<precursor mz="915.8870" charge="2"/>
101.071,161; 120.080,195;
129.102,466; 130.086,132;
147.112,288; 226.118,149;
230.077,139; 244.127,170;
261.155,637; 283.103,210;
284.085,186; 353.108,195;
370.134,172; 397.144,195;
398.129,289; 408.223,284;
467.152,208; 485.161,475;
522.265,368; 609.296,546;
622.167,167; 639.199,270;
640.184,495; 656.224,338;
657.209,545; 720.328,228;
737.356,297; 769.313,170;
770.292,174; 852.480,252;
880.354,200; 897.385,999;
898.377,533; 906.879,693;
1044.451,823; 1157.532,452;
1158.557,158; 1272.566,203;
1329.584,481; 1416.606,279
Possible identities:
1) QGDNSGDLFC[Carbamidomethyl]QSNFNK (very strong, 99%)
Formula: C75H111N23O29S | Calculated mass: 1829.7639 Da | Error: -2.4 ppm | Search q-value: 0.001 | Source protein: Dd-gdcA protein (Dd-gdcA, Q8STF9) | Position in protein: 191-206 | Taxon: Dictyostelium discoideum | Neutral mass: 1829.759 Da | Stretches of unproven order: Q1-N4
Peak annotations:
147.112  y1
261.155  y2
408.223  y3
522.265  y4
609.296  y5
737.356  y6
897.385  y7
1044.451  y8
1157.532  y9
1272.566  y10
1329.584  y11
1416.606  y12
129.102  y1-H2O
130.086  y1-NH3
244.127  y2-NH3
720.328  y6-NH3
880.354  y7-NH3
283.103  b3-H2O
284.085  b3-NH3
397.144  b4-H2O
398.129  b4-NH3
485.161  b5-NH3
656.224  b7-H2O
657.209  b7-NH3
769.313  b8-H2O
770.292  b8-NH3
101.071  a1
906.879  prec-H2O++
230.077  int DN
120.080  F immonium

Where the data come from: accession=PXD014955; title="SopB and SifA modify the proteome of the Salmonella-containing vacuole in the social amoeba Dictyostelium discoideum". The study's record names Dictyostelium discoideum and Salmonella enterica subsp. enterica serovar Typhimurium str. 14028S. Experimental condition: fraction: gel slice 6. Digestion enzyme: trypsin. Tandem mass spectra were obtained on Q Exactive by means of HCD fragmentation.